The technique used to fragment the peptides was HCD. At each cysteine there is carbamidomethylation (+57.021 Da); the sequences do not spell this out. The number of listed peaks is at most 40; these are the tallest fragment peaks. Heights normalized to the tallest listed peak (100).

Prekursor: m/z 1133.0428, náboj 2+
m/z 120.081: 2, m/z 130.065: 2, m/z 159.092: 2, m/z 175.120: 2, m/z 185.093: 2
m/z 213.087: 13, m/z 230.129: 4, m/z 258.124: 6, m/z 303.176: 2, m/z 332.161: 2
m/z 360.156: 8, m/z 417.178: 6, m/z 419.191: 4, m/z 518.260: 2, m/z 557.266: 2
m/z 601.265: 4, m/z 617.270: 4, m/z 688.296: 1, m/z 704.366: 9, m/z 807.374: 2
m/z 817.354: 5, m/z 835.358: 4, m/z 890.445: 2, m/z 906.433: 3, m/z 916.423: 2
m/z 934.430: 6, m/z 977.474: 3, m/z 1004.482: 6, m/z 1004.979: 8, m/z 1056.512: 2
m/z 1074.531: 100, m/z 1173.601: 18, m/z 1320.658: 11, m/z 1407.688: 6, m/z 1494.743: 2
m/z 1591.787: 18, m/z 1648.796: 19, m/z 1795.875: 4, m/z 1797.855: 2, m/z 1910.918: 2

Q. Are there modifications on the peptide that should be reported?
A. No, none.

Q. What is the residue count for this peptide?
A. Its length is 22 residues.

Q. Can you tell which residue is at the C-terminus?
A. Arginine (R)

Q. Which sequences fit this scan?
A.
  WAPDFGPSSFVPSWGATATGAR, confident

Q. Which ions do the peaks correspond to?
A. 175.12 y1, 303.18 y3, 704.37 y8, 890.45 y9, 977.47 y10, 1074.53 y11, 1173.60 y12, 1320.66 y13, 1407.69 y14, 1494.74 y15, 1591.79 y16, 1648.80 y17, 1795.88 y18, 1910.92 y19, 1004.48 y20++, 258.12 b2, 617.27 b5, 1056.51 y11-H2O, 230.13 a2, 185.09 int. PS, 213.09 int. PD, 360.16 int. PDF, 417.18 int. PDFG, 419.19 int. PSSF, 518.26 int. PSSFV, 601.27 int. PDFGPS, 120.08 immonium F, 159.09 immonium W, 1004.98 y20++ isotope

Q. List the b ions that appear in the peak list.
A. b2 and b5.

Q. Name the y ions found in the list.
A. y1, y3, y8, y9, y10, y11, y12, y13, y14, y15, y16, y17, y18, y19 and y20.

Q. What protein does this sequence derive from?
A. Formimidoyltransferase-cyclodeaminase (FTCD, O95954), residues 158 to 179.